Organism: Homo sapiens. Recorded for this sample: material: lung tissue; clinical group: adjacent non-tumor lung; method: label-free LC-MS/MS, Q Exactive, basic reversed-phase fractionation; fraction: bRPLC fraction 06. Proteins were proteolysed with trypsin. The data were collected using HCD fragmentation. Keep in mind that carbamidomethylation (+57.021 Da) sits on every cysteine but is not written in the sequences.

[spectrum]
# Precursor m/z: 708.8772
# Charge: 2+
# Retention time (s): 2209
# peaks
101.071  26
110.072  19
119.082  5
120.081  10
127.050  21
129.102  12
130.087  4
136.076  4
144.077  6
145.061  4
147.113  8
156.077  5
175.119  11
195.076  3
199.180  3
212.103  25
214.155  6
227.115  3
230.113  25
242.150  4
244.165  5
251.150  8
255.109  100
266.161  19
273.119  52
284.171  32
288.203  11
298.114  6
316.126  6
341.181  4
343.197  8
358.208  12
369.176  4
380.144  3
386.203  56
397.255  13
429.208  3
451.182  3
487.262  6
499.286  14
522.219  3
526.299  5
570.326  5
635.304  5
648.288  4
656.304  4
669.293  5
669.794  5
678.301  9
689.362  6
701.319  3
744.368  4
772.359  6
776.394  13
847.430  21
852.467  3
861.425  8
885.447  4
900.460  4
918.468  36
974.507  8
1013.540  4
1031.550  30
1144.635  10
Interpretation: [Carbamyl]-TQILAASYELHK - 0.99
PTMs: carbamylation on the N-terminus
Molecular formula: C63H101N17O20
Monoisotopic mass: 1415.7409 Da
Intensity explained: 77%
Protein match: Spectrin beta chain, non-erythrocytic 1 (SPTBN1, Q01082)
Order not fixed by the main ion series: none
Fragment assignments:
| m/z | ion |
|---|---|
| 147.113 | y1 |
| 284.171 | y2 |
| 397.255 | y3 |
| 526.299 | y4 |
| 689.362 | y5 |
| 776.394 | y6 |
| 847.430 | y7 |
| 918.468 | y8 |
| 1031.550 | y9 |
| 1144.635 | y10 |
| 145.061 | b1 |
| 273.119 | b2 |
| 386.203 | b3 |
| 499.286 | b4 |
| 570.326 | b5 |
| 129.102 | y1-H2O |
| 130.087 | y1-NH3 |
| 266.161 | y2-H2O |
| 900.460 | y8-H2O |
| 1013.540 | y9-H2O |
| 255.109 | b2-H2O |
| 369.176 | b3-NH3 |
| 358.208 | a3 |
| 212.103 | int(AAS-H2O) |
| 214.155 | int(QI-CO) |
| 230.113 | int(AAS) |
| 242.150 | int(QI) |
| 251.150 | int(LH) |
| 343.197 | int(LAAS) |
| 380.144 | int(SYE) |
| 451.182 | int(ASYE) |
| 101.071 | Q immonium |
| 110.072 | H immonium |
| 136.076 | Y immonium |